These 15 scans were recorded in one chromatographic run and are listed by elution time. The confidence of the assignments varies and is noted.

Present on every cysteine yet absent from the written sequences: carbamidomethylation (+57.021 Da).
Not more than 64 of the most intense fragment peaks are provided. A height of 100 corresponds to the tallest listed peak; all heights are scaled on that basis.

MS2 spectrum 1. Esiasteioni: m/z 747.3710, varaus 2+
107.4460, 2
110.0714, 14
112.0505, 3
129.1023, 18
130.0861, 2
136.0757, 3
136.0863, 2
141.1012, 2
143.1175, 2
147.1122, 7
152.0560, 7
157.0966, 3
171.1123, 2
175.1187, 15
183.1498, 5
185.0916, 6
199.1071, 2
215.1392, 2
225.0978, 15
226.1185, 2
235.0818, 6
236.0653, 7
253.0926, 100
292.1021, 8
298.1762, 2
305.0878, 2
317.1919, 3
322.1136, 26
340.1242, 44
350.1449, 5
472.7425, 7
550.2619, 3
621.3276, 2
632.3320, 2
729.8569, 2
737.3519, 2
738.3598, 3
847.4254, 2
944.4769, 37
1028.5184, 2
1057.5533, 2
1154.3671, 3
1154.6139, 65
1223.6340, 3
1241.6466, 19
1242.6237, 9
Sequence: unidentified

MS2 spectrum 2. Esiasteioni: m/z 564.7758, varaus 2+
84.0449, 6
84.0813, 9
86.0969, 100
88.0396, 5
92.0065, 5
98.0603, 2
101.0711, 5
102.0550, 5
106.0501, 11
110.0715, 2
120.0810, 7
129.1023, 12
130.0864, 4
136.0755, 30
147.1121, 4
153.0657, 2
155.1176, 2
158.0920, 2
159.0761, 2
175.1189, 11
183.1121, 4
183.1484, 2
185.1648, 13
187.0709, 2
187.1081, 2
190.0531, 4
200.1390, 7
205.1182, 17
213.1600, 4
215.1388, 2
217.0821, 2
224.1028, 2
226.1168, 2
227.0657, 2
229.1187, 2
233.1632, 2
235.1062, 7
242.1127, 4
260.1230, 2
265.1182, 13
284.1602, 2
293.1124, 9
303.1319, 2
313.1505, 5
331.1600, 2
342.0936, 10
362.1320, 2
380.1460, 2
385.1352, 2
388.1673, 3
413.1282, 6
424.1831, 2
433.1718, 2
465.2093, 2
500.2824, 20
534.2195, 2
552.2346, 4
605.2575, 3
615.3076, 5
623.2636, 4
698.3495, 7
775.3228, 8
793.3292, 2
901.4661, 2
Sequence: YESATASTLVS
Match probability: 85%
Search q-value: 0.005
Source protein: Small ribosomal subunit protein uS15 N-terminal domain-containing protein (PANT1444_LOCUS15265, A0A7S0HSF7)
Interpreted peaks: 84.0449 E-18 immonium, 86.0969 L/I immonium, 88.0396 y1-18, 102.0550 E immonium, 106.0501 y1, 136.0755 Y immonium, 159.0761 internal SA, 185.1648 internal LV-28, 187.1081 y2-18, 205.1182 y2, 213.1600 internal LV, 215.1388 internal TL, 217.0821 internal ES, 242.1127 internal SAT-18, 260.1230 internal SAT, 265.1182 a2, 293.1124 b2, 331.1600 internal SATA, 362.1320 b3-18, 380.1460 b3, 433.1718 b4-18, 534.2195 b5-18, 552.2346 b5, 605.2575 b6-18, 623.2636 b6, 793.3292 b8-18

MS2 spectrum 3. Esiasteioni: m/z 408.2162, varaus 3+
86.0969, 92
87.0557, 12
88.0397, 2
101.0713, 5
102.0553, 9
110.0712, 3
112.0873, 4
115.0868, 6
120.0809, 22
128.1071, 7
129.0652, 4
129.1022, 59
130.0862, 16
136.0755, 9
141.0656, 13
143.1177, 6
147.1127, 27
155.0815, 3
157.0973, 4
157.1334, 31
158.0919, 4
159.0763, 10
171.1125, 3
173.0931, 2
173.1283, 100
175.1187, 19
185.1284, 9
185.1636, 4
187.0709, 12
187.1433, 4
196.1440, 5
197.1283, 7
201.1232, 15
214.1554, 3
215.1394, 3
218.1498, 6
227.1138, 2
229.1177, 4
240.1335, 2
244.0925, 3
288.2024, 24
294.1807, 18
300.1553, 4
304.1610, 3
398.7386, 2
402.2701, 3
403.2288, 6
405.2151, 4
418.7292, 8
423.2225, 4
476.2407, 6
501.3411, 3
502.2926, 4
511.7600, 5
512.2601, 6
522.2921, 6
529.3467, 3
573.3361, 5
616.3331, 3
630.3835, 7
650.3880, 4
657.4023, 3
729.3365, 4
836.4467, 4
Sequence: unassigned

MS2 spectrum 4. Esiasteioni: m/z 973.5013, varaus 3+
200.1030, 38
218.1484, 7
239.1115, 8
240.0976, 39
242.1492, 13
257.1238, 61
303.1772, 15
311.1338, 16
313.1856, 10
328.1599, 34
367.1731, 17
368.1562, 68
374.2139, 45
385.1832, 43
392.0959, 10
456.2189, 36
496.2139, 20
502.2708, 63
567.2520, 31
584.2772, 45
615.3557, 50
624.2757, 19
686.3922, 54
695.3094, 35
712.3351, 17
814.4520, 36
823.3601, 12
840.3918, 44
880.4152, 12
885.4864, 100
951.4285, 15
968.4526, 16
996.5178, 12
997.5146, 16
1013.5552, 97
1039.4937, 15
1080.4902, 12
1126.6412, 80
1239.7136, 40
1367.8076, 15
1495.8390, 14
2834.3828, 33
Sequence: LTKRQYEHEVSWSTSTWLALQAQR
Match probability: 60%
Interpreted peaks: 303.1772 y2, 374.2139 y3, 502.2708 y4, 615.3557 y5, 686.3922 y6

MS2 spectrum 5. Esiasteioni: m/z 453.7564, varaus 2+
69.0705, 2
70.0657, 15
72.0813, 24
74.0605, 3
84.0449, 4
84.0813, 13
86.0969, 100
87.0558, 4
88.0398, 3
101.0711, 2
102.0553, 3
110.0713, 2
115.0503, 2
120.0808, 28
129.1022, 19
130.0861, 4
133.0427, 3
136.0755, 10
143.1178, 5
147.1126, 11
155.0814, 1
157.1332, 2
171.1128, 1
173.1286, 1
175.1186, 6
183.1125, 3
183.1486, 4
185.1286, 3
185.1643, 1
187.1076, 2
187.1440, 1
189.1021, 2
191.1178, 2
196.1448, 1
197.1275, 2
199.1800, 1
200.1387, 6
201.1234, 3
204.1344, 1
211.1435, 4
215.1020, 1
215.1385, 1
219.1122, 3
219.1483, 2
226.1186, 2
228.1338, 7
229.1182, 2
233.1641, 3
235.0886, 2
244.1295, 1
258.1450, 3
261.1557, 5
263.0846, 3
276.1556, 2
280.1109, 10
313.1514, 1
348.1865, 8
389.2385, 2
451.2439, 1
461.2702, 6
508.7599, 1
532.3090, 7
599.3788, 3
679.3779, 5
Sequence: SLLFANGGK
Match probability: 80%
Interpreted peaks: 84.0813 K-17 immonium, 86.0969 L/I immonium, 87.0558 N immonium, 115.0503 internal GG, 120.0808 F immonium, 129.1022 y1-18, 130.0861 y1-17, 147.1126 y1, 173.1286 a2, 183.1125 b2-18, 187.1076 y2-17, 191.1178 internal FA-28, 201.1234 b2, 204.1344 y2, 219.1122 internal FA, 244.1295 y3-17, 261.1557 y3, 532.3090 b5

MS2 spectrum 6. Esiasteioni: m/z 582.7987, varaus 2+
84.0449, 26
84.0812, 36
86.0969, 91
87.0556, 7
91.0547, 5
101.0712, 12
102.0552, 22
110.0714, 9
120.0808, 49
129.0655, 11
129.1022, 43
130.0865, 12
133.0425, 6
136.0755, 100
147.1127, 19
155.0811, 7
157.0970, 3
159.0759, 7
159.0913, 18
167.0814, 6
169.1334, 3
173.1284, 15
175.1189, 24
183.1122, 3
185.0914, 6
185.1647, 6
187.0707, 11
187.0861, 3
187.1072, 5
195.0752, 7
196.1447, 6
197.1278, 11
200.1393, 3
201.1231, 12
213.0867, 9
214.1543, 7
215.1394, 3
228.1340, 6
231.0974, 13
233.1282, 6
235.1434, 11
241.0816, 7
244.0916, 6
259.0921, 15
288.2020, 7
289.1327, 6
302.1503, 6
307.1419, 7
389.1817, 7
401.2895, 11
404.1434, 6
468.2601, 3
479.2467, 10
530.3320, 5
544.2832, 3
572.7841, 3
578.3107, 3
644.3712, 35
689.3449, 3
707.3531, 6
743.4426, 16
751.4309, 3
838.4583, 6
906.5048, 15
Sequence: none found

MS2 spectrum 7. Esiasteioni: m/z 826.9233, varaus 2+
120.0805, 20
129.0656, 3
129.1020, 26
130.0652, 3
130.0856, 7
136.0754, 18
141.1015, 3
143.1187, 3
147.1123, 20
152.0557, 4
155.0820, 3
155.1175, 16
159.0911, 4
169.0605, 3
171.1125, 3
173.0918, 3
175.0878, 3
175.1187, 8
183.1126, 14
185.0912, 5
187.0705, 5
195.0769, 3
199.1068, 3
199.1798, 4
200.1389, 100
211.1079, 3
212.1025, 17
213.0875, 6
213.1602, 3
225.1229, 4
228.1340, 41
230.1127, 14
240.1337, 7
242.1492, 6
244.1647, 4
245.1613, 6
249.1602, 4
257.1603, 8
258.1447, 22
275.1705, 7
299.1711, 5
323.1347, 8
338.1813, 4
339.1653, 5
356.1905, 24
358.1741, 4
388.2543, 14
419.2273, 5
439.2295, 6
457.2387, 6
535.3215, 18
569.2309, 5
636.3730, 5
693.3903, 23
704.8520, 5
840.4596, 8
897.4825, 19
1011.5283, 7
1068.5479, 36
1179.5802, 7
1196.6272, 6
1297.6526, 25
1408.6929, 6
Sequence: no peptide assigned

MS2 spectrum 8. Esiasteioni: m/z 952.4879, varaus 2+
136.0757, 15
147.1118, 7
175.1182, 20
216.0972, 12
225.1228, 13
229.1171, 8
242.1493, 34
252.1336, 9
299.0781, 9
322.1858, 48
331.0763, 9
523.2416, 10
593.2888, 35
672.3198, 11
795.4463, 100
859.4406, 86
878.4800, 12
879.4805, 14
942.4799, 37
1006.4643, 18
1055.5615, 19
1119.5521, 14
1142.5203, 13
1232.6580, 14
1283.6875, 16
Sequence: IQSEVDLLM[Oxidation]PALQQM[Oxidation]R
Match probability: 90%
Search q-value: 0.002
Source protein: Uncharacterized protein (PANT1444_LOCUS20065, A0A7S0I3B8)
Interpreted peaks: 175.1182 y1, 225.1228 b2-17, 242.1493 b2, 672.3198 b6, 795.4463 y7-64, 859.4406 y7, 942.4799 y8-64, 1006.4643 y8, 1055.5615 y9-64, 1119.5521 y9, 1232.6580 y10

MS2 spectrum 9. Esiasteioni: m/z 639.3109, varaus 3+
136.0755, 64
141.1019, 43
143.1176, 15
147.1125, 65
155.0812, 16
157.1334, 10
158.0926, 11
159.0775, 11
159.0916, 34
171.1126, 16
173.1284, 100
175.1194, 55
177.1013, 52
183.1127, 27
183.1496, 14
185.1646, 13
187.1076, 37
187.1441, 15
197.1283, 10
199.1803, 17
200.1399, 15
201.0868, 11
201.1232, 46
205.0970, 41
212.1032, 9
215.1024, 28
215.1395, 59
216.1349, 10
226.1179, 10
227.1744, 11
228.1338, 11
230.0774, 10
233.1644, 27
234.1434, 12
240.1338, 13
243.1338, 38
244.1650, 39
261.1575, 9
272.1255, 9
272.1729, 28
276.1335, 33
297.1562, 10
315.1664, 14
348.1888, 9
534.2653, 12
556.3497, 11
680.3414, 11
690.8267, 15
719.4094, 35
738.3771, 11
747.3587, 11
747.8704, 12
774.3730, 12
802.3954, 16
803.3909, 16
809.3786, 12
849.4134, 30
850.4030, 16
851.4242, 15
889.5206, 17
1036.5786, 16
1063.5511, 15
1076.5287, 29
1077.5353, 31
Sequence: GFAFITFRDPADASDASK
Match probability: 65%
Interpreted peaks: 147.1125 y1, 177.1013 a2, 205.0970 b2, 216.1349 y2-18, 234.1434 y2, 276.1335 b3, 690.8267 y13(2+), 747.3587 y14(2+)
Apparently also in the isolation window: SLGGILSDWSNK, 2+, precursor 638.83. Ions: 201.1232 b2, 261.1575 y2, 315.1664 b4, 348.1888 y3, 534.2653 y4, 849.4134 y7, 1076.5287 y10

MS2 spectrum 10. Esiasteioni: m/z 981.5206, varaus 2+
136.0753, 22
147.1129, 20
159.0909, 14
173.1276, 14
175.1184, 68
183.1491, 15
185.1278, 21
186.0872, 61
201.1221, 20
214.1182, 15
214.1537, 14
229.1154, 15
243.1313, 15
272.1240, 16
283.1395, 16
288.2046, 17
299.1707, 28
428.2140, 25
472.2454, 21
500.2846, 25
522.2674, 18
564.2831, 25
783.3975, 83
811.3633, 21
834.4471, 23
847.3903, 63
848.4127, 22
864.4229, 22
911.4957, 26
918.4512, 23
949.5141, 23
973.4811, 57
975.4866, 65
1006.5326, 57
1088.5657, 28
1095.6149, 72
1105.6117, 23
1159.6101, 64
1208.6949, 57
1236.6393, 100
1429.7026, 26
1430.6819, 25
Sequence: no reliable match

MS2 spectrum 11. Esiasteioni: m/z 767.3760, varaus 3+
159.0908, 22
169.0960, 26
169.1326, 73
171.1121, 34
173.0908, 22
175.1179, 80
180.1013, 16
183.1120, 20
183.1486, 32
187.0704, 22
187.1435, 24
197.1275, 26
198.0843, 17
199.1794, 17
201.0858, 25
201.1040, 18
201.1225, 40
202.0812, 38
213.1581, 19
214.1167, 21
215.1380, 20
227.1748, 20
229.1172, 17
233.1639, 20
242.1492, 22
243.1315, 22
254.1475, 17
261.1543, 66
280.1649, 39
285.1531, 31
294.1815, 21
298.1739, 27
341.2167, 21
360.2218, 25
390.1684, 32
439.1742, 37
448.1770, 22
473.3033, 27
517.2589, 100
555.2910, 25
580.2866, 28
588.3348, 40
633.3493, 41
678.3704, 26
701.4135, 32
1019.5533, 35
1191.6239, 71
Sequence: M[Oxidation]EIDGYTSPVTAGNFIDLVNK
Match probability: 90%
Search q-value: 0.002
Source protein: peptidylprolyl isomerase (PANT1444_LOCUS7498, A0A7S0EE94)
Interpreted peaks: 261.1543 y2, 280.1649 internal PVT-18, 298.1739 internal PVT, 360.2218 y3, 390.1684 b3, 473.3033 y4, 588.3348 y5, 701.4135 y6, 1019.5533 y9, 1191.6239 y11

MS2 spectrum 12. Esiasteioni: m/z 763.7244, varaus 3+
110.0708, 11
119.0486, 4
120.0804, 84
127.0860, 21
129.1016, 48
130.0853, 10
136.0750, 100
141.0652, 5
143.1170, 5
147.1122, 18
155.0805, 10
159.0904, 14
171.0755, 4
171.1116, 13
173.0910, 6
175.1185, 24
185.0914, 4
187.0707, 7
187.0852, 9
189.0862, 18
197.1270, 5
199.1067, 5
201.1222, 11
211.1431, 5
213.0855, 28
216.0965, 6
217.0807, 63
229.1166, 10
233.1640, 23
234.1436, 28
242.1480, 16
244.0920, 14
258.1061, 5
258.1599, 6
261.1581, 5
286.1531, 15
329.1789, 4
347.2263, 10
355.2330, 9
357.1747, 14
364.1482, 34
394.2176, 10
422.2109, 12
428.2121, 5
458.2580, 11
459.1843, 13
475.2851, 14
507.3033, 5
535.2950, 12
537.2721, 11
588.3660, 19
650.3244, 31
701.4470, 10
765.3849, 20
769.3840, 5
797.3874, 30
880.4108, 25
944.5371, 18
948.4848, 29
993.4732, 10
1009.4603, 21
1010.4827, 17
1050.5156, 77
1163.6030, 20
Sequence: not identified
Seems to contain ions of: VANHIDFPDYTANELLQISK, 3+, precursor 763.39. Ions: 147.1122 y1, 171.1116 b2, 234.1436 y2, 347.2263 y3, 475.2851 y4, 535.2950 b5, 650.3244 b6, 944.5371 y8

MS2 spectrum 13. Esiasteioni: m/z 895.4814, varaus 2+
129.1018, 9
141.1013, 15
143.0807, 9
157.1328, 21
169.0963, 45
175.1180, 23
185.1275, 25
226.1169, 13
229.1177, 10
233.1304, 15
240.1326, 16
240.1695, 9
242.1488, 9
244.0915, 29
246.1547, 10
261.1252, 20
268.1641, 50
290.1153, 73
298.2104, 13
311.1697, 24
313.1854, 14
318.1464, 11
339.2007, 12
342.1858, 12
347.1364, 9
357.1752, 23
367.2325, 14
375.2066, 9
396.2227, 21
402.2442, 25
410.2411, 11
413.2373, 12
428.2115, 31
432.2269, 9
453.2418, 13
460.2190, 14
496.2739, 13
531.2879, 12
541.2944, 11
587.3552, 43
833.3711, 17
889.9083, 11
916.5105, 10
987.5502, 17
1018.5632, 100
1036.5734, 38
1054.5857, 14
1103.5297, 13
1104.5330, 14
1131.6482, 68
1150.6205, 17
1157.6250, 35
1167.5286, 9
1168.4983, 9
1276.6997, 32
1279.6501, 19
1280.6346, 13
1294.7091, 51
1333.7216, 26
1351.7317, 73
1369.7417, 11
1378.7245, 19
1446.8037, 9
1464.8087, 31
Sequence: none found

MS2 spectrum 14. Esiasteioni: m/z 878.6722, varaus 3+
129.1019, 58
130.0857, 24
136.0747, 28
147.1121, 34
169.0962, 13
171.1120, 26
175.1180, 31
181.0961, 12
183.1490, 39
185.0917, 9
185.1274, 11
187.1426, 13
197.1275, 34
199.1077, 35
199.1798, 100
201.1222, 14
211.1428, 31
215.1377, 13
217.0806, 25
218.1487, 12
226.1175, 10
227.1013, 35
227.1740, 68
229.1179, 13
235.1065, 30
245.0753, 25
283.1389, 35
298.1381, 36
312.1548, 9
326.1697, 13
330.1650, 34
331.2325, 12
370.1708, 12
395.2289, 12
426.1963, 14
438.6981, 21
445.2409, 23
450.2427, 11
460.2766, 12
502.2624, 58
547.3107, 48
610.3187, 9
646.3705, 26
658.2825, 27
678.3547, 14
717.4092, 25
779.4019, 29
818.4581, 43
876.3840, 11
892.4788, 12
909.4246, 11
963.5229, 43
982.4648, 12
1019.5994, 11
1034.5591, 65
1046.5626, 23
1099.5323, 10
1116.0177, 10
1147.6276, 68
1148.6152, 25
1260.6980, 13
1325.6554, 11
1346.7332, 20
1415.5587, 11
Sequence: none found

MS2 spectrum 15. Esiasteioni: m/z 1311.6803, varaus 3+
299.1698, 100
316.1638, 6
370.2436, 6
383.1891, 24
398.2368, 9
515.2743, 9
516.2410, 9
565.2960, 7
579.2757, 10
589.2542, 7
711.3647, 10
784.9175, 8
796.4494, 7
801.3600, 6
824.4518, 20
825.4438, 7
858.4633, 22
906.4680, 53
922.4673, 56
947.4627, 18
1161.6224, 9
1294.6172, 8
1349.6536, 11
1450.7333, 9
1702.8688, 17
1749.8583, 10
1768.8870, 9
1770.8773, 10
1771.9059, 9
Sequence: unidentified

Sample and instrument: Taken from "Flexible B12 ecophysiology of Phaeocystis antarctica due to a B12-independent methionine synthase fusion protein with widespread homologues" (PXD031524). Sample origin: Phaeocystis antarctica. The study examines how the Antarctic haptophyte Phaeocystis antarctica responds to a matrix of iron and vitamin B12 conditions, testing whether it requires B12. Cultures were analysed by label-free shotgun proteomics with proteogenomics, which detected a B12-independent methionine synthase fusion protein (MetE-fusion). Digestion: trypsin. Acquisition was done on Q Exactive.